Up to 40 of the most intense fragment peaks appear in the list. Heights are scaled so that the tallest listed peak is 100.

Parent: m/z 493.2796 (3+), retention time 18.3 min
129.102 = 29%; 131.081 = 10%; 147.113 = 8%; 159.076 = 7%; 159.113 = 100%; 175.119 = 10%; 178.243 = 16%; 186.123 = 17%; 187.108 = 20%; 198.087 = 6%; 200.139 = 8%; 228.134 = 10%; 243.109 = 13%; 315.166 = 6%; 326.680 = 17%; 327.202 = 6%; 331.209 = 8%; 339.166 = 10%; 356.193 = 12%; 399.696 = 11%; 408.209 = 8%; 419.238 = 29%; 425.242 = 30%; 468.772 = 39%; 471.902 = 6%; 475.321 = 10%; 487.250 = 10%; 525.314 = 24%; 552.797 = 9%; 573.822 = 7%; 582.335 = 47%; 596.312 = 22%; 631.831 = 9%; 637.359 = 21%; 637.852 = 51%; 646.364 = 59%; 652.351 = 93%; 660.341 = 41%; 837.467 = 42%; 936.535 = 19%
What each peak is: y1 +R at 175.119 | y3 +GV at 331.209 | y6 +PSH at 652.351 | y6^2 at 326.680 | y8 +GK at 837.467 | y8^2 at 419.238 | y9 +V at 936.535 | y9^2 at 468.772 | y10^2 +L at 525.314 | y11^2 +N at 582.335 | y12^2 +Q at 646.364 | b2 +SV at 187.108 | b3 +Q at 315.166 | y11-17^2 at 573.822 | y12-18^2 at 637.359 | y12-17^2 at 637.852 | a2 at 159.113 | int GK at 186.123 | int VQ-28 at 200.139 | int VQ at 228.134 | int QN at 243.109 | int NLV at 327.202 | int QNL at 356.193
Call: SVQNLVGKPSHGVR (confidence 0.99)
Modified residues: none
Elemental formula: C63H108N22O19
Calculated monoisotopic mass: 1476.8161 Da
Precursor error: +0.6 ppm
Bond coverage: 8 of 13
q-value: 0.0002
Protein match: Leucine-rich repeat-containing protein 7 (LRRC7, Q96NW7)
Location: 582-595
Taxon: Homo sapiens
Neutral mass: 1476.817 Da
Residues whose order the peaks leave open: S1-V2, G7-K8, P9-H11, G12-V13

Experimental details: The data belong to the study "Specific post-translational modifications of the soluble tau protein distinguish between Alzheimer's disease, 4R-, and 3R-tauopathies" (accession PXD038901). The sample material stems from Homo sapiens. Recorded for this sample: material: post mortem brain cortex. Digest: trypsin. Spectra were acquired by HCD fragmentation; the instrument was Orbitrap Fusion Lumos.